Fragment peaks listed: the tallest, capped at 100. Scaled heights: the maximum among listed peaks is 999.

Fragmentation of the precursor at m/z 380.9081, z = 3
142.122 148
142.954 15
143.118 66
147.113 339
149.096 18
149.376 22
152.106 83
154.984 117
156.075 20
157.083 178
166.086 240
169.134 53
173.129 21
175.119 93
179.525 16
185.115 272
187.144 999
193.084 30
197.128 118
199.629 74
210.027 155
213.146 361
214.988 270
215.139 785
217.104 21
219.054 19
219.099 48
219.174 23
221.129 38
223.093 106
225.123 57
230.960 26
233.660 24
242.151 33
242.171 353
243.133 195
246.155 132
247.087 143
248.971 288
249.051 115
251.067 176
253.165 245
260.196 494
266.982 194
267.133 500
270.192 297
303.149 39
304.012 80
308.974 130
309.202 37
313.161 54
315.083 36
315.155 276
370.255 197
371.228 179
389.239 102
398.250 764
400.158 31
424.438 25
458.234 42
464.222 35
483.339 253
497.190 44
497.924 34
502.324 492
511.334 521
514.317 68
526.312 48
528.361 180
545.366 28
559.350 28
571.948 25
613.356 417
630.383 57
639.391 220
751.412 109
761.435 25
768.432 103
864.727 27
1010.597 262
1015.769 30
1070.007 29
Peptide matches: {"IRQLQLELK": 0.99}
Mods: none | Molecular formula: C51H93N15O14 | Calculated mass: 1139.7026 Da | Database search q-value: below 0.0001 | Species: Homo sapiens | Neutral mass: 1139.702 Da
Assigned peaks:
ion	m/z
y1+	147.113
y2+	260.196
y3+	389.239
y4+	502.324
y5+	630.383
y8++	514.317
b2+	270.192
b3+	398.250
b3++	199.629
b4+	511.334
b5+	639.391
y3-H2O+	371.228
y5-NH3+	613.356
y8-NH3+	1010.597
b2-NH3+	253.165
a3+	370.255
a4+	483.339
int RQLQ	526.312

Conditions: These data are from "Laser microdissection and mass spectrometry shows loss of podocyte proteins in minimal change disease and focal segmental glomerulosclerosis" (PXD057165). Sample organism: Homo sapiens. Recorded for this sample: material: kidney glomeruli (laser-microdissected, FFPE biopsy); clinical group: membranous nephropathy. Peptides were generated by digestion with trypsin. Instrument | Q Exactive.